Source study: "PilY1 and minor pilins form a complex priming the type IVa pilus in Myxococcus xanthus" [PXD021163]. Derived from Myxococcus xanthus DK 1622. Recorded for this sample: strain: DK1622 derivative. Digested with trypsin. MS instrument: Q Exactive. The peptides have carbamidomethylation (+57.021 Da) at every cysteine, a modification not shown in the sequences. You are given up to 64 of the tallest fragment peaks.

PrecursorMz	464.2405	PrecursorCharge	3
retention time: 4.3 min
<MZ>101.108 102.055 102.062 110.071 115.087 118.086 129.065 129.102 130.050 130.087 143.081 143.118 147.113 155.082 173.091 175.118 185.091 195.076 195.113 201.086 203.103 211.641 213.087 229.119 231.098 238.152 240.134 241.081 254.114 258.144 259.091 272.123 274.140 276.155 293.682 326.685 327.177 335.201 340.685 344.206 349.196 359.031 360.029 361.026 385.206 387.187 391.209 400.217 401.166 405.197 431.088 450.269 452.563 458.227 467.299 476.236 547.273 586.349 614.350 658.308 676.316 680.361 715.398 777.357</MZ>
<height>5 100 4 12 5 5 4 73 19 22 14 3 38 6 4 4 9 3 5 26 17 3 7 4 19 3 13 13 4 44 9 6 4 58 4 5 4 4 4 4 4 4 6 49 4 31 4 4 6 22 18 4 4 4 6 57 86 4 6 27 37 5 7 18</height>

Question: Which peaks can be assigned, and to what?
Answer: y(1) = 147.113, y(2) = 276.155, y(3) = 405.197, y(3)²⁺ = 203.103, y(4) = 476.236, y(5) = 547.273, y(5)²⁺ = 274.140, y(6) = 676.316, y(7) = 777.357, b(2)²⁺ = 129.102, b(5) = 614.350, b(6) = 715.398, y(1)-NH3 = 130.087, y(2)-H2O = 258.144, y(3)-H2O = 387.187, y(4)-H2O = 458.227, y(6)-H2O = 658.308, b(4)-H2O = 467.299, b(6)-H2O²⁺ = 349.196, a(1) = 101.108, int(AA-CO) = 115.087, int(AA) = 143.081, int(EA-CO) = 173.091, int(EA) = 201.086, int(ET-H2O) = 213.087, int(VE) = 229.119, int(ET) = 231.098, int(EE-H2O) = 241.081, int(EAA-H2O) = 254.114, int(EE) = 259.091, int(EAA) = 272.123, int(EAAE) = 401.166, immonium E = 102.055

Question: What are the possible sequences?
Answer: KKVEETEAAEEK
ID confidence: confident

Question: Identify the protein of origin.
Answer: DNA topoisomerase 1 (topA, Q1D812), residues 393 to 404.

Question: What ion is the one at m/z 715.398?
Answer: Assignment for m/z 715.398: b(6), i.e. the first 6 residues (KKVEET), charge 1+.

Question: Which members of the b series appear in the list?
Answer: b2, b5 and b6.